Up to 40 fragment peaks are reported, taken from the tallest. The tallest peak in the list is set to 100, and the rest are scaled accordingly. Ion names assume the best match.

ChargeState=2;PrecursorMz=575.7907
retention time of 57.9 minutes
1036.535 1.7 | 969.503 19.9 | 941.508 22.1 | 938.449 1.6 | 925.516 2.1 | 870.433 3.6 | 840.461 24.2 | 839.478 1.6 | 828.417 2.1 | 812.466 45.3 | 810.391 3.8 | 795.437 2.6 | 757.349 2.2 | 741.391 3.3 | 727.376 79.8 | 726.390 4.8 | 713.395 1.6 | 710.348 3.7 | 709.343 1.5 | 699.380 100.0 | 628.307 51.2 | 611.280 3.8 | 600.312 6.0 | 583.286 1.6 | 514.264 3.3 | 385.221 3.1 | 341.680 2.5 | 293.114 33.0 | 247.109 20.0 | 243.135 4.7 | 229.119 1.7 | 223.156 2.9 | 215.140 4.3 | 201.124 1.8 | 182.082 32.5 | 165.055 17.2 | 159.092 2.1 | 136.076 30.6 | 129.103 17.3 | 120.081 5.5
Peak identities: 182.08 = y1 | 229.12 = b2 | 385.22 = b3 | 514.26 = b4 | 628.31 = b5 | 727.38 = b6 | 840.46 = b7 | 969.50 = b8 | 293.11 = y2-H2O | 611.28 = b5-NH3 | 710.35 = b6-NH3 | 201.12 = a2 | 600.31 = a5 | 699.38 = a6 | 812.47 = a7 | 941.51 = a8 | 215.14 = int. IE-CO | 243.14 = int. IE | 136.08 = Y immonium
Proposed peptide: VERENVIEY
Conf.: 0.99
Lower-ranked matches: none
Monoisotopic mass: 1149.5666 Da | Precursor mass error: +0.2 ppm | Backbone bonds with an ion: 7 of 8 | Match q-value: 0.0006 | Protein's organism: Homo sapiens | Measured neutral mass: 1149.567 Da | Residues whose order the peaks leave open: V1-E2

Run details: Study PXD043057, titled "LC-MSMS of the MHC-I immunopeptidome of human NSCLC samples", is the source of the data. Species sampled: Homo sapiens. Sample conditions: material: lung tumor tissue; clinical group: non-small cell lung carcinoma; extract: MHC class I immunoprecipitation (W6/32), eluted peptides. Prep note: protease digestion skipped. Recorded on orbitrap.